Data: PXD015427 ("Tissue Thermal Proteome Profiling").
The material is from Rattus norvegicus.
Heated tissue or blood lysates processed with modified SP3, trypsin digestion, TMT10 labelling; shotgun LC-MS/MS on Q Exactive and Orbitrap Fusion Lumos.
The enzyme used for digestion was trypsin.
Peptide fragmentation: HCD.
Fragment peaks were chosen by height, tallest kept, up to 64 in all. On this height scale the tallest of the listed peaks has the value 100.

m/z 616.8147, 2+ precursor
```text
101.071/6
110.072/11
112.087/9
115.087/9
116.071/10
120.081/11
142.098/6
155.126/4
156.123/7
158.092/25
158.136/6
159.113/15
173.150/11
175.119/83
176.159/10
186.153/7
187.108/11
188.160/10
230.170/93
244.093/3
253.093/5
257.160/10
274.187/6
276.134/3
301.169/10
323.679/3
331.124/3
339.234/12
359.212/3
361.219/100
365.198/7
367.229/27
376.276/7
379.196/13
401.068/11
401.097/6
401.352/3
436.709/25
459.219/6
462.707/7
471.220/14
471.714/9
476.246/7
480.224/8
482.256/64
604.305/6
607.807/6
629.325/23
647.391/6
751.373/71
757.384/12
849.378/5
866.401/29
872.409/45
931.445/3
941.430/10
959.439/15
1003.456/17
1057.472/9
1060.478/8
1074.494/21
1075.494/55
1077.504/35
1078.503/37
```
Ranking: {"(+229.16)-HDFQDSVR": "99%"}
Modified residues: a TMT 6/10/11-plex tag on the N-terminus | Calculated mass: 1231.6148 Da | Matched intensity: 71% | Bonds covered: 7 of 7 | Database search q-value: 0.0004 | From protein: Integrin alpha-1 (Itga1, P18614) | Location: 766-773 | Neutral mass: 1231.615 Da
Peak labels: 175.12 -> y1 | 274.19 -> y2 | 361.22 -> y3 | 476.25 -> y4 | 604.31 -> y5 | 751.37 -> y6 | 866.40 -> y7 | 367.23 -> b1 | 482.26 -> b2 | 629.33 -> b3 | 757.38 -> b4 | 379.20 -> b4^2+ | 872.41 -> b5 | 436.71 -> b5^2+ | 959.44 -> b6 | 480.22 -> b6^2+ | 158.09 -> y1-NH3 | 257.16 -> y2-NH3 | 459.22 -> y4-NH3 | 849.38 -> y7-NH3 | 941.43 -> b6-H2O | 471.22 -> b6-H2O^2+ | 471.71 -> b6-NH3^2+ | 339.23 -> a1 | 931.45 -> a6 | 607.81 -> precursor-H2O^2+ | 159.11 -> internal SV-CO | 187.11 -> internal SV | 244.09 -> internal QD | 276.13 -> internal FQ | 331.12 -> internal QDS | 101.07 -> imm(Q) | 110.07 -> imm(H) | 112.09 -> imm(R-NH3) | 120.08 -> imm(F) | 230.17 -> tag ion